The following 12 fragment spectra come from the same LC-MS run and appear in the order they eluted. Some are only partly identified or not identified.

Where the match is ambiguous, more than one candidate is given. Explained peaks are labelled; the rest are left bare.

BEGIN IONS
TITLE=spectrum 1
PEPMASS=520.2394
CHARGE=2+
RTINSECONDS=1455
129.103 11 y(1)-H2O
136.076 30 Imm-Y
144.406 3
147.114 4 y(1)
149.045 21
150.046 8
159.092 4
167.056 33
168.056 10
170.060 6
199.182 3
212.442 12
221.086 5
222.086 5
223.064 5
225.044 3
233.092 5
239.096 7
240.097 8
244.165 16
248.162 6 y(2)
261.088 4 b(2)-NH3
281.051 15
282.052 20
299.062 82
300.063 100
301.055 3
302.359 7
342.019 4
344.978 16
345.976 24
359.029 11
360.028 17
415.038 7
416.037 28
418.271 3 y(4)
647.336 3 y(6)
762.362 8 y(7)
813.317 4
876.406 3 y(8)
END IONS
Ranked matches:
* YNDNDAVTK (prob. 90%)
Explained intensity: 13% | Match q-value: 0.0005 | Measured neutral mass: 1038.464 Da

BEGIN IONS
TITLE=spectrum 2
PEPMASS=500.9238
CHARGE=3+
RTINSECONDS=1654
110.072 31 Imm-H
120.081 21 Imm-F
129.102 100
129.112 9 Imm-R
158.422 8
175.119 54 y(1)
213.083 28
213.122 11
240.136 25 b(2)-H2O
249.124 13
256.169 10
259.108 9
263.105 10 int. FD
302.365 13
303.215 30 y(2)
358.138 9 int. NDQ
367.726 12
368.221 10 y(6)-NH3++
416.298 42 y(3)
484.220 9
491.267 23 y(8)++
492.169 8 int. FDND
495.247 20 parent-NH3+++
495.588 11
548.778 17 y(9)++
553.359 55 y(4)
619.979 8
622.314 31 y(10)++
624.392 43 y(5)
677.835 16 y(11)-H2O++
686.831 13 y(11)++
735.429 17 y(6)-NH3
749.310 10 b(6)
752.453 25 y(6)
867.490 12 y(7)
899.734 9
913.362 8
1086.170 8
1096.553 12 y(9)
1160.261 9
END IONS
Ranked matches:
* KEFDNDQAHIKR (prob. 99%)
Explained intensity: 67% | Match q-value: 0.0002 | Measured neutral mass: 1499.750 Da

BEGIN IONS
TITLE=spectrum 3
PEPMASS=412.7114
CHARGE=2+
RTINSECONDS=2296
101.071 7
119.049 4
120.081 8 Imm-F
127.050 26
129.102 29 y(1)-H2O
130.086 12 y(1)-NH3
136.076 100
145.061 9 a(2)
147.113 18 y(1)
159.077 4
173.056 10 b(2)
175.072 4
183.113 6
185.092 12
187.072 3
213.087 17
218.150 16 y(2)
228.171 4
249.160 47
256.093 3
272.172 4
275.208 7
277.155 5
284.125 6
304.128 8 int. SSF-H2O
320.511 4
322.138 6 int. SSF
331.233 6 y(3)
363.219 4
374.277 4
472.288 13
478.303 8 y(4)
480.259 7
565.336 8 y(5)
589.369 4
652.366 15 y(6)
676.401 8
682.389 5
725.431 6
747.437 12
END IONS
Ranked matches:
* GDSSFIAK (prob. 99%)
Explained intensity: 32% | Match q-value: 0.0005 | Measured neutral mass: 823.408 Da

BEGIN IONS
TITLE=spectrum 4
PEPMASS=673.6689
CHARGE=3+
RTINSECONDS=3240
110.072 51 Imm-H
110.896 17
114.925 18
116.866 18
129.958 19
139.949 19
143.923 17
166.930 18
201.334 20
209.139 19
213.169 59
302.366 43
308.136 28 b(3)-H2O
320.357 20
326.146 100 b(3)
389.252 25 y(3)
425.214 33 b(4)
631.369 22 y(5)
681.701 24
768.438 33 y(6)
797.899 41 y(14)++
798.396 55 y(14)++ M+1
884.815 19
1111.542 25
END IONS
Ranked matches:
* STHVPVGDDQSQHLELTR (prob. 90%)
Explained intensity: 52% | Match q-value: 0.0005 | Measured neutral mass: 2017.985 Da

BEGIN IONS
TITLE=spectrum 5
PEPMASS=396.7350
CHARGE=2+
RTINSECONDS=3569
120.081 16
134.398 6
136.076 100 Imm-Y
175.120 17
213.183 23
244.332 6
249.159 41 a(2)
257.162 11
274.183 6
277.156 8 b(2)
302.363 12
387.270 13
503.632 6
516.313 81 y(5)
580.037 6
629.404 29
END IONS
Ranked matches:
* LYANALK (prob. 40%)
* other (prob. 60%)
Measured neutral mass: 791.455 Da

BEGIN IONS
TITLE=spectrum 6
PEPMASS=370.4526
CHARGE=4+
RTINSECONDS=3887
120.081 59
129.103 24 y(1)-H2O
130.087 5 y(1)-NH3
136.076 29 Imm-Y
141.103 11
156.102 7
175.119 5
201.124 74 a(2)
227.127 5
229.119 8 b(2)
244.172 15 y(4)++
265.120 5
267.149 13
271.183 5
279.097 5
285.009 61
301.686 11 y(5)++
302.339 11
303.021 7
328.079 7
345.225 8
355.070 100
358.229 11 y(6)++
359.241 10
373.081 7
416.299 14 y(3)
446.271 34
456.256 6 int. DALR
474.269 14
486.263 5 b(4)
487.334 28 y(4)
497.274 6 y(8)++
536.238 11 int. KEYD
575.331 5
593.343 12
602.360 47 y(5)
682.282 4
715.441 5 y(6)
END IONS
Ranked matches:
* DIKEYDIDALRK (prob. 99%)
Explained intensity: 43% | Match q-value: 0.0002 | Measured neutral mass: 1477.781 Da

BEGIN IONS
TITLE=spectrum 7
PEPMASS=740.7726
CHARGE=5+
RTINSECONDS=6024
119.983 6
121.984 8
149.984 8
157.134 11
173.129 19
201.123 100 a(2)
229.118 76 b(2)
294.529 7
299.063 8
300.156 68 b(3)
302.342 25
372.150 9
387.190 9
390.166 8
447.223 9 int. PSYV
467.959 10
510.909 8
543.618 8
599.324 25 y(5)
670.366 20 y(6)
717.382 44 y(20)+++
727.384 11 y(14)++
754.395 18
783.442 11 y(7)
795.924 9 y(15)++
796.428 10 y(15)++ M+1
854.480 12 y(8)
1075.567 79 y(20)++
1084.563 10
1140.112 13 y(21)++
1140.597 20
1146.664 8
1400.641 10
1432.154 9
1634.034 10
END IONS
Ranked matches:
* DIALSSGSAC(cam)TSASLEPSYVLHALGKDDALAHSSIR (prob. 90%)
Explained intensity: 68% | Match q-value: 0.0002 | Measured neutral mass: 3698.827 Da

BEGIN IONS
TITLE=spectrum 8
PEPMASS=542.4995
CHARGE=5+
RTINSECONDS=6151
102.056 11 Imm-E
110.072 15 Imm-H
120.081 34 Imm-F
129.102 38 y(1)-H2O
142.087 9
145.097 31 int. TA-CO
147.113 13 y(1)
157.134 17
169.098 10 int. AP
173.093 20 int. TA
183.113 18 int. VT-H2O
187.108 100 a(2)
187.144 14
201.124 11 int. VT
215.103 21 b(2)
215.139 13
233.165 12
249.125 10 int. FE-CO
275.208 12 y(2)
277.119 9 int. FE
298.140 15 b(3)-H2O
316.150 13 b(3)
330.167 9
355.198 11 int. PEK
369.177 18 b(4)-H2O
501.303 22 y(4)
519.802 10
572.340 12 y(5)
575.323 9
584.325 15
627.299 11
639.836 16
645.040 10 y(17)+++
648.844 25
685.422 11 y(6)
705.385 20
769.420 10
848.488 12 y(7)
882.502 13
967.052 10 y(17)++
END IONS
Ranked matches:
* DVTAIFEPLHAPNVIDKYIAPEKK (prob. 90%)
Explained intensity: 71% | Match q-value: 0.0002 | Measured neutral mass: 2707.461 Da

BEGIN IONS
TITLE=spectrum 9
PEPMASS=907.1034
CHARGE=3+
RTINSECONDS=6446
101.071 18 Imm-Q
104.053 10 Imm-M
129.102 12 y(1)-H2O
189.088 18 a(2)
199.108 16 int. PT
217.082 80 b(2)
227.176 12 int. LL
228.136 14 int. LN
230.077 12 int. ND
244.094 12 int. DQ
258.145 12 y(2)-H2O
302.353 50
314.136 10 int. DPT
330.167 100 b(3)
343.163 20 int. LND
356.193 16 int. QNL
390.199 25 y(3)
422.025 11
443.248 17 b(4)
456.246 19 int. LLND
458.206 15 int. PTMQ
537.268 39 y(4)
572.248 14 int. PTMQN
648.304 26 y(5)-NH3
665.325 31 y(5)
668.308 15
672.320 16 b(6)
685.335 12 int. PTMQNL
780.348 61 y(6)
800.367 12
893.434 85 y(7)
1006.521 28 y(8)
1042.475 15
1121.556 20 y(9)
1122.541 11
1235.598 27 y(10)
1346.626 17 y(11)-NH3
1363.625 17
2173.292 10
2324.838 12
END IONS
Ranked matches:
* SELLNDPTMQNLQNDILDQFNEK (prob. 99%)
Explained intensity: 84% | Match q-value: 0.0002 | Measured neutral mass: 2718.288 Da

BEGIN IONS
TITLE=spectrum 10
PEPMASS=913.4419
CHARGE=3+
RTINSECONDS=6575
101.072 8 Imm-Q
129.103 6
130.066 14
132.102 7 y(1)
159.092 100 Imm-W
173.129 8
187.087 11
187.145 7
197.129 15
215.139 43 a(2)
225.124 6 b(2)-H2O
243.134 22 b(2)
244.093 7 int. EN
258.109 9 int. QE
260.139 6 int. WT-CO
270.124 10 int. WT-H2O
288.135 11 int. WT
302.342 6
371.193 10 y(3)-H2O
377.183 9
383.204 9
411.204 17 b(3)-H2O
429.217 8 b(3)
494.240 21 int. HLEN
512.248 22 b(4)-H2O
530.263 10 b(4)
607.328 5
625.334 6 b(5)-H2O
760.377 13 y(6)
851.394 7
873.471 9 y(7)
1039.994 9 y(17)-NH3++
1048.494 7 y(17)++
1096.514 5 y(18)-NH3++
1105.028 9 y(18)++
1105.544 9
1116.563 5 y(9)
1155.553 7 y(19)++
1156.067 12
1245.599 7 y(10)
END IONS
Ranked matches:
* ELWTIQEDLDHLENELKDQQEL (prob. 90%)
Explained intensity: 77% | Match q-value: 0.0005 | Measured neutral mass: 2737.304 Da

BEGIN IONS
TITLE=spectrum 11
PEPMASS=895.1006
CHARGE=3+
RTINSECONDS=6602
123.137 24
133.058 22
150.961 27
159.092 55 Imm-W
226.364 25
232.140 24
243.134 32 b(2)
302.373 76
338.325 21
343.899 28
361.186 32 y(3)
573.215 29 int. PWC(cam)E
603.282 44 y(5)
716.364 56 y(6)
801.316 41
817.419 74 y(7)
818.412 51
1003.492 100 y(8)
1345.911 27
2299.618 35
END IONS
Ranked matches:
* EIAPWC(cam)EIDPINELWTLQNGER (prob. 90%)
Explained intensity: 51% | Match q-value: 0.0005 | Measured neutral mass: 2682.280 Da

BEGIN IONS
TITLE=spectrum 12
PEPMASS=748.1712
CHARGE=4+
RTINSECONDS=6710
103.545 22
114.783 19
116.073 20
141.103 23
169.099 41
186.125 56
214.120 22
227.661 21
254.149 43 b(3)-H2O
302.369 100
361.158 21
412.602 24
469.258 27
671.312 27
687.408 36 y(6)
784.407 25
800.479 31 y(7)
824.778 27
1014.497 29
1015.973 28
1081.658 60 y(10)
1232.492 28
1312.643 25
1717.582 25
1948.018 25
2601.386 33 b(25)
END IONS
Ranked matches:
* VTAVIGAIVDVHFEQSELPAILNALEIK (prob. 60%)
* other (prob. 40%)
Measured neutral mass: 2988.656 Da

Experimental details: Sampled organism(s): Saccharomyces cerevisiae. Sample details: material: isolated mitochondria; extract: digitonin-solubilised protein complexes, blue native gel slice; fraction: gel slice 113. enzyme=trypsin. The peptides were measured on Orbitrap Exploris 480.